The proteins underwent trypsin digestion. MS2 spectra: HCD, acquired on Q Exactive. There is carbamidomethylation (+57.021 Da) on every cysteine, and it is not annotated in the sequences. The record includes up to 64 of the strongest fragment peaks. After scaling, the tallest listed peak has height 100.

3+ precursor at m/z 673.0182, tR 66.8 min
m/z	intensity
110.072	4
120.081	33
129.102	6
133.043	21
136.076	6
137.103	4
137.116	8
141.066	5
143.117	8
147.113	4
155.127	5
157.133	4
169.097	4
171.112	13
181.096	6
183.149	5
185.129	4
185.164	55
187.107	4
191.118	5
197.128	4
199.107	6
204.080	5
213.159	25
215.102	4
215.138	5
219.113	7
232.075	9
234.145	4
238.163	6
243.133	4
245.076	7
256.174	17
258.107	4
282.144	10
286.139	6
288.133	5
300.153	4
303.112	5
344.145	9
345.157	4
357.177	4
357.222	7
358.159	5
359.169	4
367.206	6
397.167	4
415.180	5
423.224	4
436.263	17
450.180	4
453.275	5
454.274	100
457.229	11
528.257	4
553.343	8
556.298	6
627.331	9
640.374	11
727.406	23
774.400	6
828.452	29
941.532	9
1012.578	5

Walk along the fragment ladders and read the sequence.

Since the precursor at m/z 673.0182 has charge 3+, its neutral mass is 2016.033 Da.

The y series is read from the C-terminus and starts from water plus a proton (19.018):
y1 155.127: +136.109 = K(+8.01)
y2 256.174: +101.047 = T
y3 357.222: +101.048 = T
y4 454.274: +97.052 = P
y5 553.343: +99.069 = V
y6 640.374: +87.031 = S
y7 727.406: +87.032 = S
y8 828.452: +101.046 = T
y9 941.532: +113.080 = L/I
y10 1012.578: +71.046 = A
Step from the last y ion to MH+: 1004.46 = a gap, left open

From a start of one proton (1.007), the b ions read from the N-terminal end:
b2 213.159: +212.152 = a gap that fits L/I + V (order open)
b4 457.229: +244.070 = a gap that fits D + E, or M(+15.99) + P (order open)
b5 556.298: +99.069 = V
b6 627.331: +71.033 = A
b7 774.400: +147.069 = F

Across the two ladders, b 774.400 to the complement of y 1012.578: 231.07 = a gap that fits A + C(+57.02) (order open)

Combined: <212.152><244.070>VAF<231.07>ALTSSVPTTK[Label:13C(6)15N(2)]. These steps give only the mass of each gap. L is written for L/I.

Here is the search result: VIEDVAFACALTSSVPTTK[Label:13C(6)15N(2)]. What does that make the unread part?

- VI: calculated 212.152, observed 212.152
- ED: calculated 244.070, observed 244.070
- AC[Carbamidomethyl]: calculated 231.068, observed 231.07
The peptide's calculated mass is 2016.033 Da.

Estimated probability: 99%
Marked peaks: 120.081 = F immonium; 133.043 = C(cam) immonium; 137.116 = y1-18; 143.117 = int VA-28; 155.127 = y1; 157.133 = int AL-28; 169.097 = int SV-18; 171.112 = int VA; 181.096 = int PT-18; 185.129 = int AL; 185.164 = a2; 187.107 = int SV; 191.118 = int AF-28; 197.128 = int VP; 199.107 = int PT; 204.080 = int AC-28; 213.159 = b2; 215.102 = int DV; 215.138 = int LT; 219.113 = int AF; 232.075 = int AC; 238.163 = y2-18; 243.133 = int IE; 245.076 = int ED; 256.174 = y2; 282.144 = int PTT-18; 286.139 = int DVA; 300.153 = int PTT; 303.112 = int ACA; 344.145 = int EDV; 345.157 = int CAL; 357.222 = y3; 358.159 = int IED; 415.180 = int EDVA; 436.263 = y4-18; 450.180 = int AFAC; 454.274 = y4; 457.229 = b4; 553.343 = y5; 556.298 = b5; 627.331 = b6; 640.374 = y6; 727.406 = y7; 774.400 = b7; 828.452 = y8; 941.532 = y9; 1012.578 = y10